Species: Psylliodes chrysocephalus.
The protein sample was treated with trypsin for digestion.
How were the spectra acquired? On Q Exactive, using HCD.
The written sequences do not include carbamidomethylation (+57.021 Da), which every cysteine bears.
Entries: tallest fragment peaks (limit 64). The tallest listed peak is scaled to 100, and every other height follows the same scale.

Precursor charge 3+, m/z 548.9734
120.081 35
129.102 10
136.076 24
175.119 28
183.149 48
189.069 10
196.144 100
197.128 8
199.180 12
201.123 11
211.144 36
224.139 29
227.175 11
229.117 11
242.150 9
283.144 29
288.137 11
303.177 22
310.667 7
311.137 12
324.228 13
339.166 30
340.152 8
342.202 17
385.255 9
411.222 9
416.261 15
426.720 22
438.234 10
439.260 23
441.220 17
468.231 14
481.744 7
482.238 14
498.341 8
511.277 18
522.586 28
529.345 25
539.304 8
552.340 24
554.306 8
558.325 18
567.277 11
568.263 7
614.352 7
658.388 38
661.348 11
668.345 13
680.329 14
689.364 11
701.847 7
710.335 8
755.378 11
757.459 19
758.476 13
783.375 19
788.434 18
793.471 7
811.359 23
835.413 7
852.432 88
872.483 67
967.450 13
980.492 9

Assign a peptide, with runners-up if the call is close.
IPILDIQPSNIHER
Conf.: 0.99

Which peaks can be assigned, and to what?
175.12: y1
183.15: a2
211.14: b2
324.23: b3
342.20: internal ILD
426.72: y7(2+)
441.22: y3
481.74: y8-H2O(2+)
482.24: y8-NH3(2+)
511.28: y13(3+)
552.34: b5
554.31: y4
661.35: y11(2+)
668.35: y5
755.38: y6
835.41: y7-NH3
852.43: y7
980.49: y8